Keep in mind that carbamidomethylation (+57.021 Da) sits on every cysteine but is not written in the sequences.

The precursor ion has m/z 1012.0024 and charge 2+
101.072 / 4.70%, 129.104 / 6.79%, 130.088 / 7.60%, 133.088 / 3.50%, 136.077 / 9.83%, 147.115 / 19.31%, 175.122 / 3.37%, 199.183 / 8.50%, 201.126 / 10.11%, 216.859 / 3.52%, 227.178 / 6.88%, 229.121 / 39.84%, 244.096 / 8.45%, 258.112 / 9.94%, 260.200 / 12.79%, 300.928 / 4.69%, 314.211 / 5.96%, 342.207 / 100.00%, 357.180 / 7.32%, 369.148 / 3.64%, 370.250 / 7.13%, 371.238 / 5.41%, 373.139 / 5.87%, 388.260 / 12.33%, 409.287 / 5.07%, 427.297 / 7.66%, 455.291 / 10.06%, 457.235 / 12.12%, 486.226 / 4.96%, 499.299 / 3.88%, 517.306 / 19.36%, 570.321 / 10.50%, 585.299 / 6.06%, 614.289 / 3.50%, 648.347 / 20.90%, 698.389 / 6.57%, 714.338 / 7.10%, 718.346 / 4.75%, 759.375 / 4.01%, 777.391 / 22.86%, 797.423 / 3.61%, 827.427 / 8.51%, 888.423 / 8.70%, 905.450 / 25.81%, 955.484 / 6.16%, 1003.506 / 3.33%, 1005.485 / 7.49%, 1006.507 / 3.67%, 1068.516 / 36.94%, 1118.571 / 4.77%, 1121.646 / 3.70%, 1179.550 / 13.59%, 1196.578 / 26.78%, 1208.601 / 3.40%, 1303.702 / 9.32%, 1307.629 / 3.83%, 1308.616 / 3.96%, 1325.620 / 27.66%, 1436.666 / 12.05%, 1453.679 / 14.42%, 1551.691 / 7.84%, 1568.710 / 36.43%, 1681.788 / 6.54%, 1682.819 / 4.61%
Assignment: IDLLDQEQYQEMEQIK (confident, 99%)
PTMs: none
Calculated monoisotopic mass: 2021.9616 Da
Mass error: +14.2 ppm
Explained intensity: 85%
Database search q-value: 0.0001
Taxon: Carnobacterium maltaromaticum
Neutral mass: 2021.990 Da
Stretches of unproven order: I1-D2
Fragment ions: 101.072 (imm. Q); 129.104 (y(1)-H2O); 130.088 (y(1)-NH3); 136.077 (imm. Y); 147.115 (y(1)); 199.183 (int(LL-CO)); 201.126 (a(2)); 227.178 (int(LL)); 229.121 (b(2)); 244.096 (int(DQ)); 258.112 (int(QE)); 260.200 (y(2)); 314.211 (a(3)); 342.207 (b(3)); 357.180 (int(LDQ)); 370.250 (y(3)-H2O); 371.238 (y(3)-NH3); 373.139 (int(DQE)); 388.260 (y(3)); 427.297 (a(4)); 455.291 (b(4)); 457.235 (int(DLLD)); 486.226 (int(LDQE)); 517.306 (y(4)); 570.321 (b(5)); 648.347 (y(5)); 759.375 (y(6)-H2O); 777.391 (y(6)); 827.427 (b(7)); 888.423 (y(7)-NH3); 905.450 (y(7)); 955.484 (b(8)); 1068.516 (y(8)); 1179.550 (y(9)-NH3); 1196.578 (y(9)); 1325.620 (y(10)); 1436.666 (y(11)-NH3); 1453.679 (y(11)); 1551.691 (y(12)-NH3); 1568.710 (y(12)); 1681.788 (y(13))

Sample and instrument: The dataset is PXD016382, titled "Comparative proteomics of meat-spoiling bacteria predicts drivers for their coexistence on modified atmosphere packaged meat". The sample: material: bacterial cells; medium: meat simulation medium; time: exponential growth phase. Proteolysis was carried out with trypsin. The mass spectrometer used was Q Exactive HF-X, with HCD as the fragmentation method.